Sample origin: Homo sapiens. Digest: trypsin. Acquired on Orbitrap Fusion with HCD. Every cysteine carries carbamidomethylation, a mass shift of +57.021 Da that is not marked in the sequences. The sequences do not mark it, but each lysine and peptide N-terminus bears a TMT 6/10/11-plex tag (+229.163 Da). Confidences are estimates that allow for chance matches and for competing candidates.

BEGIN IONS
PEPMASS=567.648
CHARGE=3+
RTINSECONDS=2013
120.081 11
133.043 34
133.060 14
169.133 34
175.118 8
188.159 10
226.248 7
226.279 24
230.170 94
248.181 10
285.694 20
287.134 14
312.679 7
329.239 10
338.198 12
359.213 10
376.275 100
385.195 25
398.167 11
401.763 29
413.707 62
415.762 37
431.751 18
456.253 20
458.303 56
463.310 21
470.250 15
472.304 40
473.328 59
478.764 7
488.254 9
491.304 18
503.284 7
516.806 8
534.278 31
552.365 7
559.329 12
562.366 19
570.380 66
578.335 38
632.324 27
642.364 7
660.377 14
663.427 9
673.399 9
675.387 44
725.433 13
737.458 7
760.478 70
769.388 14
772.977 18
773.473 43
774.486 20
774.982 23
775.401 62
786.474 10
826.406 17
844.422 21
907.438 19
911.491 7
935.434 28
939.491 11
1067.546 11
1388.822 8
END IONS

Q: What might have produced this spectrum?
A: VETTDCPVPPK
Estimated probability: 0.99
Lower-ranked matches: none

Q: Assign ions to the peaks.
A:
* 376.275 = y1
* 473.328 = y2
* 570.380 = y3
* 285.694 = y3++
* 329.239 = b1
* 559.329 = b3
* 660.377 = b4
* 775.401 = b5
* 935.434 = b6
* 642.364 = b4-H2O
* 907.438 = a6
* 133.043 = immonium C(cam)
* 230.170 = whole tag

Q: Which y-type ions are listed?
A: y1, y2 and y3.

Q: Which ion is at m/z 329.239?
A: The peak at m/z 329.239 belongs to b1, i.e. the first residue (V), charge 1+.

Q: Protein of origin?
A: Structural maintenance of chromosomes flexible hinge domain-containing protein 1 (SMCHD1, A6NHR9), residues 1977 to 1987.